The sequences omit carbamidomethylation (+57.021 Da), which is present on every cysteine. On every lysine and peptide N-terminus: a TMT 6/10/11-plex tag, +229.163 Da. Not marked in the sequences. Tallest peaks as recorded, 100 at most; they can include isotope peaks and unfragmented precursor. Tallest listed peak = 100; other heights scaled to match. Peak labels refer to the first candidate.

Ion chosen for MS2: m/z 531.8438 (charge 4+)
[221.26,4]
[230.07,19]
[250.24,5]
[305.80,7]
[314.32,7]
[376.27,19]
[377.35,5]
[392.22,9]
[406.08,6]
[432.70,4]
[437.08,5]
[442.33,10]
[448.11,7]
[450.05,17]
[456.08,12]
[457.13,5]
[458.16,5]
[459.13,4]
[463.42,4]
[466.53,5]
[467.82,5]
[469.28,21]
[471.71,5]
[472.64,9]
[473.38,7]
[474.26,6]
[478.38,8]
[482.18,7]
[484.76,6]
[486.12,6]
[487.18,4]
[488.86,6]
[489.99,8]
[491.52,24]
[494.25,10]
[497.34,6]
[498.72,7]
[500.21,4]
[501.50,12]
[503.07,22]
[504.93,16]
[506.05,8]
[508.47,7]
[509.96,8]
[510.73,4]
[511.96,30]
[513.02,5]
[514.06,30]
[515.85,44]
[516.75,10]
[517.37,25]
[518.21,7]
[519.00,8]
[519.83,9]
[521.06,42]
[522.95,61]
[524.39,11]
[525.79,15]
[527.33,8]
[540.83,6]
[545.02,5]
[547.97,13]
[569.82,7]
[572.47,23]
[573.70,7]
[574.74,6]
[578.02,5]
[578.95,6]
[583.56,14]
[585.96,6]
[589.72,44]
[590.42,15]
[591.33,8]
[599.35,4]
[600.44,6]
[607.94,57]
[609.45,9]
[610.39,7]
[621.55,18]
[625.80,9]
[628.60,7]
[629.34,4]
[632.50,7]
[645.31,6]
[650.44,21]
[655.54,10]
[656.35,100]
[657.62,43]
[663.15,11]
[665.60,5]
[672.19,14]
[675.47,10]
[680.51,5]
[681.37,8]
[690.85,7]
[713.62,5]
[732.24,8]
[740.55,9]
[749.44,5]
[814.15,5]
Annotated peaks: y1 +K at 376.27, y6++ at 515.85, y7++ +I at 572.47, y8++ +A at 607.94, y9++ +V at 657.62, b6++ at 456.08, b7++ +A at 491.52, b8++ +I at 547.97, b9++ +F at 621.55, b10++ +T at 672.19, b3-H2O at 609.45, b11++ or y11-H2O++ at 740.55, y1 isotope at 377.35
Candidate sequences:
* IRQALVAIFTHLRK (very high)
Mods: only the fixed ones
Elemental formula: C93[13C]8H172N26[15N]2O21
Precursor mass error: +0.0 ppm
Explained intensity: 23%
Stretches of unproven order: I1-L5, H11-R13

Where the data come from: The biological source of the sample is Homo sapiens. Conditions of this sample: material: cells; health: high grade serous ovarian cancer; extract: acetyl-lysine peptide enrichment (acetylome); multiplexed conditions: cell line pairs (platinum-sensitive and resistant), carboplatin 8 h, 24 h or vehicle, plus bridge channel. Proteolysis was carried out with trypsin. Instrument: Orbitrap Fusion, CID. Fragment m/z values are accurate only to about 0.5.